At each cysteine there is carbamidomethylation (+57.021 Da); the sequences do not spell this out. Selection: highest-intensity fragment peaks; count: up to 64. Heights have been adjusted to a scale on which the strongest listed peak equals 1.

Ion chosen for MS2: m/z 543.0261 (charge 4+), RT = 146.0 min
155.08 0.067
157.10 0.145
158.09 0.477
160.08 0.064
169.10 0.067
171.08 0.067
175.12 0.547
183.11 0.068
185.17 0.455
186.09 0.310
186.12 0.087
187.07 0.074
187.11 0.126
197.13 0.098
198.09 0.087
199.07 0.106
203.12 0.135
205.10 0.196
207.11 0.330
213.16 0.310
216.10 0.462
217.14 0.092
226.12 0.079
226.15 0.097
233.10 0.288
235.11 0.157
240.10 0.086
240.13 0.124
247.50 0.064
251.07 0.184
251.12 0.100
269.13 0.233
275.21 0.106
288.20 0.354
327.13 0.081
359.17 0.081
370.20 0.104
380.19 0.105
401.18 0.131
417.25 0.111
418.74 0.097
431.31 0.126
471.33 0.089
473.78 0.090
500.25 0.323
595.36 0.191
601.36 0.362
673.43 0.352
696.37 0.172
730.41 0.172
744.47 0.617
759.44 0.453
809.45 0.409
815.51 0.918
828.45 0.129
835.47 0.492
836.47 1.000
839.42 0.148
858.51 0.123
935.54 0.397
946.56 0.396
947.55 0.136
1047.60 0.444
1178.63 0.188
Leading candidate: NATNVEQSFMTMAAEIKKR
Posterior probability: 70%
Other possibilities: NATNVEQAFM(ox)TMAAEIKKR (confidence 15%)
The evidence is split between these peptides.
Neutral mass: 2168.075 Da
Peak annotations (top candidate):
815.51,y(7)
744.47,y(6)
175.12,y(1)
158.09,a(2)
1047.60,y(9)
946.56,y(8)
673.43,y(5)
500.25,b(5)
186.09,b(2)
269.13,b(3)-H2O
1178.63,y(10)
401.18,b(4)
431.31,y(3)
473.78,y(8)²⁺
Likely interfering peptide: LKELESQVSGLEKEAIELR/4 at m/z 543.55, with y(2) 288.20, y(3) 417.25, y(5) 601.36, y(6) 730.41, y(7) 858.51

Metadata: The origin of the sample is Homo sapiens. Recorded for this sample: material: colon mucosa biopsy; clinical group: rheumatoid arthritis, gastrointestinal healthy; method: label-free LC-MS/MS, Q Exactive Plus, positive DDA. The peptides result from digestion with trypsin. The technique used to fragment the peptides was HCD.